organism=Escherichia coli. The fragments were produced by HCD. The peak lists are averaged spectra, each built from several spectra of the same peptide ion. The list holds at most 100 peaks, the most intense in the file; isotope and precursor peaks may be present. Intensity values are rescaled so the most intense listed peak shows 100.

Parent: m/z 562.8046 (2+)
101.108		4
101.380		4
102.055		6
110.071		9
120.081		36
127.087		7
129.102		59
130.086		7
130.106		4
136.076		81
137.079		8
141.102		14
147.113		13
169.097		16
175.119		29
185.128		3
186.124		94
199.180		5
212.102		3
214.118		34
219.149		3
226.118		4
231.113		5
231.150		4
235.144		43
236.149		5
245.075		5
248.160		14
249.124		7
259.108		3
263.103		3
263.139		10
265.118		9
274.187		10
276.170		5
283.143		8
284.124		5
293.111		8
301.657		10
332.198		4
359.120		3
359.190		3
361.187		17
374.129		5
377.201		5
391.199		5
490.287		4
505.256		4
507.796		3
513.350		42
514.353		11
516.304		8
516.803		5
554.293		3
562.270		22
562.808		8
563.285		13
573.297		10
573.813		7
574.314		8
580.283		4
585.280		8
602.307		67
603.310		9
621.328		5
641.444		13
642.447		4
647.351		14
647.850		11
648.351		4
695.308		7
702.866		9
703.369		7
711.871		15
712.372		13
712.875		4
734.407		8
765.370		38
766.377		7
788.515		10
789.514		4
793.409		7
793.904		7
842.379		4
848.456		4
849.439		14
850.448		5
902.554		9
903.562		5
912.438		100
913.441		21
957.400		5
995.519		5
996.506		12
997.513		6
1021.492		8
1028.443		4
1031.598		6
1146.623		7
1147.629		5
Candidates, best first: {"KFN[+0.9840]LMLETK": "fairly high"}
Modifications: deamidation on N3; Formula: C51H85N11O15S; Calculated mass: 1123.5947 Da; Bonds covered: 8 of 8; Stretches of unproven order: none
Annotation: 101.11 (a1+), 102.06 (imm E), 120.08 (imm F), 129.10 (y1-H2O+), 130.09 (y1-NH3+), 130.11 (y1-H2O+ 13C), 147.11 (y1+), 248.16 (y2+), 276.17 (b2+), 359.19 (y3-H2O+), 377.20 (y3+), 391.20 (b3+), 490.29 (y4+), 554.29 (prec-NH3++), 562.81 (prec++), 621.33 (y5+), 734.41 (y6+), 849.44 (y7+), 850.45 (y7+ 13C), 996.51 (y8+), 997.51 (y8+ 13C)